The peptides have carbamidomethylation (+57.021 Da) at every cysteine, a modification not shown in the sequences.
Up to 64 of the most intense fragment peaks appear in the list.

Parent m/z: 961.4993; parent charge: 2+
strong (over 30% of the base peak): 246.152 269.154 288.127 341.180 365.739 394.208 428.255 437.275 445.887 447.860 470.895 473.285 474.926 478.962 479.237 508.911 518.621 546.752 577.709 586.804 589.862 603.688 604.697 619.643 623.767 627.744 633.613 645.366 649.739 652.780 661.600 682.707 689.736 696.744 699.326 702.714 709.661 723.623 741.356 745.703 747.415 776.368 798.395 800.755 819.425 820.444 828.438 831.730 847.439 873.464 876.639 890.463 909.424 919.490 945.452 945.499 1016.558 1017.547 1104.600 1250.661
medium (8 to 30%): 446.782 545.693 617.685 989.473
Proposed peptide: GTTVLAEFSAVTGNTGAVAR
P(correct): 0.90
Other candidates: none close
PTMs: none
Chemical formula: C82H136N24O29
Calculated mass: 1920.9905 Da
Mass error: -3.4 ppm
Intensity explained: 18%
Bond coverage: 6 of 19
Precursor neutral mass: 1920.984 Da
Fragment ions: 246.152: y2 | 341.180: b4-H2O | 473.285: y5 | 819.425: b8 | 828.438: y9-H2O | 873.464: y18-H2O²⁺ | 945.499: y10 | 1016.558: y11 | 1250.661: y13

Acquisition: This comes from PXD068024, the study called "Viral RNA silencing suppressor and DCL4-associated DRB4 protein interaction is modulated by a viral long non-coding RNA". Derived from Nicotiana benthamiana. Conditions of this sample: material: leaf; treatment: TurboID-EYFP-p14 (bait); extract: streptavidin enrichment of biotinylated proteins; dose: 200 µM biotin; time: 40 h post-infiltration plus 6 h biotin; method: timsTOF Pro 2, DDA. The proteins underwent trypsin digestion.